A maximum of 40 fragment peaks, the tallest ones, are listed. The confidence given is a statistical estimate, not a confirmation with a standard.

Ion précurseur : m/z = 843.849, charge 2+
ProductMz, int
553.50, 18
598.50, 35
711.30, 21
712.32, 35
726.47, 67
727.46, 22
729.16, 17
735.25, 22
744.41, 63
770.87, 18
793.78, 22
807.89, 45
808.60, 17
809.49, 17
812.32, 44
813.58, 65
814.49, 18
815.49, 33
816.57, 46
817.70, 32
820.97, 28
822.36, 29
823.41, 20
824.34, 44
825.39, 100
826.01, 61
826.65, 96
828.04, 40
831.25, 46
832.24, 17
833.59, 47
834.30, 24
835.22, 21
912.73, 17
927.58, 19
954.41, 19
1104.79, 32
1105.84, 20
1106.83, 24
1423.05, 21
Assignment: AESNEDESVGAFM(+15.99)ER
Confidence: 0.90
Runners-up: none
Theoretical neutral mass: 1685.6839 Da
Cleavages seen: 4 of 14
Order not fixed by the main ion series: A1-E7, G10-A11, F12-R15
Fragment assignments: y7 825.39 | y6 726.47 | y4 598.50 | y6 isotope 727.46 | y8 912.73 | y14^2+ or y7-NH3 808.60

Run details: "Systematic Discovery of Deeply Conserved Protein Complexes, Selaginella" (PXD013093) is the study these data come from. Sample from Selaginella moellendorffii. Conditions of this sample: run type: fraction series; material: green tissue; extract: native protein extract, size exclusion chromatography; fraction: SEC fraction 04. Enzyme: trypsin. Analysis was carried out on Orbitrap Fusion Lumos. Low-resolution MS/MS; allow 0.5 m/z on fragment masses.